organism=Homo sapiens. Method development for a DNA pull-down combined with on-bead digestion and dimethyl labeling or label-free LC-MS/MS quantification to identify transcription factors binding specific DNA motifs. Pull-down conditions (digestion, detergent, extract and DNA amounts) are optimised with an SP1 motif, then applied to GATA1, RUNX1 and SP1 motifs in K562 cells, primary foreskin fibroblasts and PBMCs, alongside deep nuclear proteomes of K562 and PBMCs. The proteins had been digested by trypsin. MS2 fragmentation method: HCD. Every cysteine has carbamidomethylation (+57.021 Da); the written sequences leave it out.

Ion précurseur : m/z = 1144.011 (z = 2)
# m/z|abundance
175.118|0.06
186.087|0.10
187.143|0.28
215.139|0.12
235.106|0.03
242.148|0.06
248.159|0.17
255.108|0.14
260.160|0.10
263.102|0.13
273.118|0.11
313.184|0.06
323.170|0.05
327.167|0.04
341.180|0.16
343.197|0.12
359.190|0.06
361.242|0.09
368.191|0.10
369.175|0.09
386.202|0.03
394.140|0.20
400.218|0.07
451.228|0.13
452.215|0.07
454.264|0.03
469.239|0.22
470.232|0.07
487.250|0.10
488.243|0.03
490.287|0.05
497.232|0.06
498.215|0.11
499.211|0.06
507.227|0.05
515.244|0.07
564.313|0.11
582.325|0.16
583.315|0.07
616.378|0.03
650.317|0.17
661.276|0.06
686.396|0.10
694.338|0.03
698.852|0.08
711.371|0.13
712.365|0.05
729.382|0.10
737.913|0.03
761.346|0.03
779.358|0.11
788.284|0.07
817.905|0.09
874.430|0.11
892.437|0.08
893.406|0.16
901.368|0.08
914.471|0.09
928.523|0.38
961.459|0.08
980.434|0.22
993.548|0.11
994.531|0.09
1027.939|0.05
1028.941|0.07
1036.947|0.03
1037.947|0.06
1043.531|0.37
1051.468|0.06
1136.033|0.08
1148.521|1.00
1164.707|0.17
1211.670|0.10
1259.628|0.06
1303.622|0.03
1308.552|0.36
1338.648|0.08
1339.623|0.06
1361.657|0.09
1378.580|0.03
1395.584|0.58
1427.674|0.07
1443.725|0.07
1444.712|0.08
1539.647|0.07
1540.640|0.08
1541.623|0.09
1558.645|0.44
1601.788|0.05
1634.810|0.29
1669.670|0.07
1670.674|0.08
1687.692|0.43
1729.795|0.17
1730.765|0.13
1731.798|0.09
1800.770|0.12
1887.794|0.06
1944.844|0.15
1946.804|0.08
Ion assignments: y2 +TK at 248.159, y3 +I at 361.242, y4 +E at 490.287, y5 +C at 650.317, y6 +E at 779.358, y7 +N at 893.406, y8 +S at 980.434, y9 +A at 1051.468, y10 +P at 1148.521, y11 +C at 1308.552, y12 +S at 1395.584, y13 +Y at 1558.645, y14 +E at 1687.692, y15 +I at 1800.770, y16 +S at 1887.794, y17 +G at 1944.844, y18 2+ +Q at 1036.947, b2 +TI at 215.139, b3 +Q at 343.197, b4 +G at 400.218, b5 +S at 487.250, b7 +IE at 729.382, b8 +Y at 892.437, y6-H2O at 761.346, y13-H2O at 1540.640, y13-NH3 at 1541.623, y14-H2O at 1669.670, y14-NH3 at 1670.674, y18-H2O 2+ at 1027.939, b5-H2O at 469.239, b6-H2O at 582.325, b7-H2O at 711.371, b8-H2O at 874.430, b9-H2O at 961.459, a2 at 187.143, internal QG at 186.087, internal IQ at 242.148, internal QGS-H2O at 255.108, internal QGS at 273.118, internal IQGS at 386.202, internal PASNE at 499.211
Putative peptide: TIQGSIEYSCPASNECEITK
Certainty: secure, 99%
Formula: C94H151N25O37S2; Monoisotopic mass: 2286.0144 Da; Share of listed intensity explained: 55%; Backbone bonds with an ion: 17 of 19; Protein: Steroid hormone receptor ERR1 (ESRRA, P11474); Residues: 106-125; Residues the ladder does not order: T1-I2, T19-K20